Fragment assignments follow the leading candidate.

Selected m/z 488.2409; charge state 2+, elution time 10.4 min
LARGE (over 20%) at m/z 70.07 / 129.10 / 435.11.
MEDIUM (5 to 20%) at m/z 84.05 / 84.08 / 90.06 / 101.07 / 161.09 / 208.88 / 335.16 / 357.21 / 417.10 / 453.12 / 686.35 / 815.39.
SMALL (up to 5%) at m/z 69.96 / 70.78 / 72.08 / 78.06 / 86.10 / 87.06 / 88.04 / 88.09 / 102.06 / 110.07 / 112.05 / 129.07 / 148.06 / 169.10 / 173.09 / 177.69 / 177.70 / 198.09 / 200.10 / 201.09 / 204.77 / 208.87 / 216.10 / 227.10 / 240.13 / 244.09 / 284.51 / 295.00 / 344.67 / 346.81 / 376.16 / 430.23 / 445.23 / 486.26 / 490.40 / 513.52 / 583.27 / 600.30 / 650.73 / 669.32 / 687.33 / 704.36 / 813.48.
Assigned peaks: 90.06 (y1) | 161.09 (y2) | 357.21 (b3) | 486.26 (b4) | 600.30 (b5) | 687.33 (b6) | 815.39 (b7) | 240.13 (b2-H2O) | 583.27 (b5-NH3) | 669.32 (b6-H2O) | 335.16 (b6-H2O 2+) | 72.08 (Imm-V) | 84.05 (Imm-E-H2O) | 84.08 (Imm-K-NH3) | 87.06 (Imm-N) | 101.07 (Imm-Q) | 102.06 (Imm-E)
Candidate: KEVENSQAA
Confidence: 99%
Other possibilities: none in contention
PTMs: none; Calculated mass: 974.4669 Da; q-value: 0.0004; Protein match: Protein FAM204A (FAM204A, Q9H8W3); Protein positions: 200-208; Measured neutral mass: 974.467 Da; Residues whose order the peaks leave open: K1-V3

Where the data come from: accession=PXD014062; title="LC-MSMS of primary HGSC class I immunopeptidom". This one is from Homo sapiens. Sample details: material: ovarian tumor tissue; clinical group: high-grade serous ovarian carcinoma; extract: MHC class I immunoprecipitated peptides (W6/32). These are peptides measured without any protease digest. MS used: Q Exactive HF.